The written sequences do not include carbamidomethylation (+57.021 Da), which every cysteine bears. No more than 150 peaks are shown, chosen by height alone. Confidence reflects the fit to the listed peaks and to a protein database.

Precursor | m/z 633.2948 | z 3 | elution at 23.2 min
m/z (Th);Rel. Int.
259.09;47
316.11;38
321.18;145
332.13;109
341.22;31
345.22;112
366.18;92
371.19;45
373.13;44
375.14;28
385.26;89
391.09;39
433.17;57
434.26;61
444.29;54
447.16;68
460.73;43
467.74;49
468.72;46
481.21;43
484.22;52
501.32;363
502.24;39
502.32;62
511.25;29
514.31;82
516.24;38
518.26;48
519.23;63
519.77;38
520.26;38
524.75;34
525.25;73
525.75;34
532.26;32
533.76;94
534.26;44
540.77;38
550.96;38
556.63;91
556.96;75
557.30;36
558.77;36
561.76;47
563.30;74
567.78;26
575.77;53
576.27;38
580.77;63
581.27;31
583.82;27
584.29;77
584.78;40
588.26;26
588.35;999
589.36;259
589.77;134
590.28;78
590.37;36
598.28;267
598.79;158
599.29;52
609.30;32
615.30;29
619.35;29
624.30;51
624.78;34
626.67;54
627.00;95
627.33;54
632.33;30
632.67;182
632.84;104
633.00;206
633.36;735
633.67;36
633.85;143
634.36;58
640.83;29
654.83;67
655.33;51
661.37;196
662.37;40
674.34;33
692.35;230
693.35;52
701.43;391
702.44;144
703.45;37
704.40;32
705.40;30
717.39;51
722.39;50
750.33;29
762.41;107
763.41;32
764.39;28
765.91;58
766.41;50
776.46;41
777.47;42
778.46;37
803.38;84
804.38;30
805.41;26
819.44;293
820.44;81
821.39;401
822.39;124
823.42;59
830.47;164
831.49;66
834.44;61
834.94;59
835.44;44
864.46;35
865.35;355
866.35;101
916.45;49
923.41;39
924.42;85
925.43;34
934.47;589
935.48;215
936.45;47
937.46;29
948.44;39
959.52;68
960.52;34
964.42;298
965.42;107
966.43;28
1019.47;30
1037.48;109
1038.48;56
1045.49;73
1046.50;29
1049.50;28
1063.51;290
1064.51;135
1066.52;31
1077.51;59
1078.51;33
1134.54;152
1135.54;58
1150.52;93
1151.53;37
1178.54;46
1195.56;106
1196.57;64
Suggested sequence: KFAQDCDVLEEELSSK - 90%
Formula: C80H128N20O31S | Monoisotopic mass: 1896.8775 Da | Cleavages seen: 9 of 15 | Measured neutral mass: 1896.863 Da | Residues whose order the peaks leave open: K1-D5, S14-K16
Fragment ions: y3 321.18, int DCD 391.09, b7++ 433.17, y4 434.26, y8++ 467.74, y5 563.30, b5 590.28, y6-H2O 674.34, y6 692.35, y6 isotope 693.35, b6 750.33, y7-H2O 803.38, y7-H2O isotope 804.38, y7 821.39, y7 isotope 822.39, b7 865.35, b7 isotope 866.35, y8-H2O 916.45, y8 934.47, y8 isotope 935.48, b8 964.42, b8 isotope 965.42, b8 2nd isotope 966.43, a9 1049.50, b9 1077.51, b9 isotope 1078.51

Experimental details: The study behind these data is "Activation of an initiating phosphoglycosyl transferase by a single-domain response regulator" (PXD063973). The material is from Myxococcus xanthus DK 1622. Recorded for this sample: strain: DK1622 background; material: cells. Digested with trypsin. Instrument used: Orbitrap Exploris 480. Fragmentation used: HCD.